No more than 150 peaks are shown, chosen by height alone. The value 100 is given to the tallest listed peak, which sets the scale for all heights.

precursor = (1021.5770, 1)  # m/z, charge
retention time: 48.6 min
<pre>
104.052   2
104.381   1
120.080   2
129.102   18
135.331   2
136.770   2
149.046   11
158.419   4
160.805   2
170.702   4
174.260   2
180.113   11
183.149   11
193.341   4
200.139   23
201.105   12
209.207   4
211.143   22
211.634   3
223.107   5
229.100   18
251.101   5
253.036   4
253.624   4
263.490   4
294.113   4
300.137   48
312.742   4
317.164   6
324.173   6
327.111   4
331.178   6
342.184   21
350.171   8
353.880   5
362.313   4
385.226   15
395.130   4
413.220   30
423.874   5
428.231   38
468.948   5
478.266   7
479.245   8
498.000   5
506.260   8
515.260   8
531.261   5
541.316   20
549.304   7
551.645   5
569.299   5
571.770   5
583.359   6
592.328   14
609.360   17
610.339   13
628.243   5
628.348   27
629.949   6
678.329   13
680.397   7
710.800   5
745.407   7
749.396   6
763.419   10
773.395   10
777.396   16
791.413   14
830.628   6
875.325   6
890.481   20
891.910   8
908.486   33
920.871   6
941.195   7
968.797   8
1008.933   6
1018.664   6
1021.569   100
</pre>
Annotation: 609.360 is y5, 680.397 is y6, 908.486 is y8, 211.143 is b2, 342.184 is b3, 413.220 is b4, 541.316 is b5, 628.348 is b6, 791.413 is b7, 890.481 is b8, 592.328 is y5-NH3, 610.339 is b6-H2O, 773.395 is b7-H2O, 183.149 is a2, 385.226 is a4, 763.419 is a7, 1021.569 is parent, 300.137 is int. PMA, 331.178 is int. MAK, 350.171 is int. SYV, 428.231 is int. PMAK, 478.266 is int. KSYV, 515.260 is int. PMAKS, 678.329 is int. PMAKSY, 104.052 is Imm-M
Candidate: IPMAKSYVL
Match confidence: 99%
Competing matches: none found
Mods: none
Chemical formula: C48H80N10O12S
Monoisotopic mass: 1020.5678 Da
Precursor mass error: +1.9 ppm
Matched intensity: 60%

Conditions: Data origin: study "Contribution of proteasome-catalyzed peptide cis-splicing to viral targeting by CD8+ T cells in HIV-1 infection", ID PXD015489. Sample organism: Homo sapiens. Sample conditions: strain: C8166; material: T cell line cells; treatment: HIV-1 IIIB infection; extract: HLA class I-bound peptides (W6/32 immunoprecipitation). Digestion protocol: none (no protease). Acquisition was done on Orbitrap Fusion Lumos.